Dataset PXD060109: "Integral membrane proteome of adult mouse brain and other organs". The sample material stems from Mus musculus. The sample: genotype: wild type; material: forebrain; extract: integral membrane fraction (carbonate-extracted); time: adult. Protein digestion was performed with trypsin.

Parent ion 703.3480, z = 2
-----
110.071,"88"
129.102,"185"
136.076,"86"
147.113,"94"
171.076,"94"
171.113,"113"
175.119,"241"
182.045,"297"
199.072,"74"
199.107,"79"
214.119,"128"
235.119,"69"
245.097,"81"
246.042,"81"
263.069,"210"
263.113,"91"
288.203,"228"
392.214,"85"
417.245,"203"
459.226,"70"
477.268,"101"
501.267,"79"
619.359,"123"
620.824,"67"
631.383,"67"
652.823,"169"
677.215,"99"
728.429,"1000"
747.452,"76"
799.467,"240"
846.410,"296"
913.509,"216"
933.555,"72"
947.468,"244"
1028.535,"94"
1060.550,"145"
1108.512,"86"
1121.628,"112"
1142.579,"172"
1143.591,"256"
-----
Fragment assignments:
y11-CH4SO	1143.59
y9	947.47
y1-H2O	129.10
y12++	652.82
y10	1060.55
a2	171.11
y1	147.11
y4	392.21
b2	199.11
b4	459.23
y12-CH4SO++	620.82
Candidates:
  TPM(+15.99)ITPDLESGTK - very high, 99%
Modifications: oxidation on M3
Chemical formula: C59H100N14O23S
Precursor error: +0.6 ppm
Backbone bonds with an ion: 6 of 12
Protein: Plexin-A1 (Plxna1, P70206)
Position in protein: 1638-1650
Taxon: Mus musculus
Observed mass: 1404.681 Da